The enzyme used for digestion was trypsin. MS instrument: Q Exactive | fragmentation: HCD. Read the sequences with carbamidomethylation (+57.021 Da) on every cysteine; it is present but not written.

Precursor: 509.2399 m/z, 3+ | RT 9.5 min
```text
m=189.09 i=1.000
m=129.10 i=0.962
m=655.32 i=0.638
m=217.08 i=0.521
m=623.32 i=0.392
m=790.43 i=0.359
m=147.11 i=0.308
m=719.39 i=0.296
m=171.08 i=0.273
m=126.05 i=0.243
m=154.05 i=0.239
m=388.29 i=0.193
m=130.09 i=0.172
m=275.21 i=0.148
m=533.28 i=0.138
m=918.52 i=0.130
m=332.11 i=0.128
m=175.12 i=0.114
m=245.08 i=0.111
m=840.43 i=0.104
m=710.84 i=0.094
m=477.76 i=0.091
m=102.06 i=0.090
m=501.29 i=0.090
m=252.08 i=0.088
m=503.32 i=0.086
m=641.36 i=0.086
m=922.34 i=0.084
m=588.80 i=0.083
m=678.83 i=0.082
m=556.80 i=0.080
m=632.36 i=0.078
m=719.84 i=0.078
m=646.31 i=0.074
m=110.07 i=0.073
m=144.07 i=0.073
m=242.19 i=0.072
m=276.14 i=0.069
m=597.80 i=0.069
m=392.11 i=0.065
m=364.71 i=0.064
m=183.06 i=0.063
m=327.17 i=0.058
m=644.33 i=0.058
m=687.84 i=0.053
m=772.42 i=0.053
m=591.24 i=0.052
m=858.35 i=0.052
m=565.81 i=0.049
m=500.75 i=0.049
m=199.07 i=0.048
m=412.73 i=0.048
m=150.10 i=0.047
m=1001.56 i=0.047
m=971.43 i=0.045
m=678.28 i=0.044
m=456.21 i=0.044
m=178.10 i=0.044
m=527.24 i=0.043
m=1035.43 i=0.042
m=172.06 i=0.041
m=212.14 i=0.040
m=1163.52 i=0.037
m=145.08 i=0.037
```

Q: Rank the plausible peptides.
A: SEDEM[+15.9949]KASEDLKK
Confidence in the match: firm, 99%
Close rivals: none found

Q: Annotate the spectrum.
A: 102.06 is imm E | 129.10 is y1-H2O | 130.09 is y1-NH3 | 147.11 is y1 | 189.09 is a2 | 199.07 is b2-H2O | 217.08 is b2 | 242.19 is int. LK | 245.08 is int. ED | 275.21 is y2 | 276.14 is int. M[+15.9949]K | 332.11 is b3 | 388.29 is y3 | 392.11 is int. DEM[+15.9949] | 501.29 is y9-CH4SO++ | 503.32 is y4 | 533.28 is y9++ | 565.81 is y10-CH4SO++ | 588.80 is y10-H2O++ | 597.80 is y10++ | 623.32 is y11-CH4SO++ | 632.36 is y5 | 646.31 is y11-H2O++ | 655.32 is y11++ | 687.84 is y12-CH4SO++ | 710.84 is y12-H2O++ | 719.39 is y6 | 719.84 is y12++ | 772.42 is y7-H2O | 790.43 is y7 | 918.52 is y8 | 1001.56 is y9-CH4SO

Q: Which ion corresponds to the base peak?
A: m/z 189.09 is identified as a2, representing the first 2 residues (SE), charge 1+, minus CO.

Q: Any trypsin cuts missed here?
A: Missed after K6 and K12; count 2.

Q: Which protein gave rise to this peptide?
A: Myoglobin (MB, P02144), residues 52 to 64.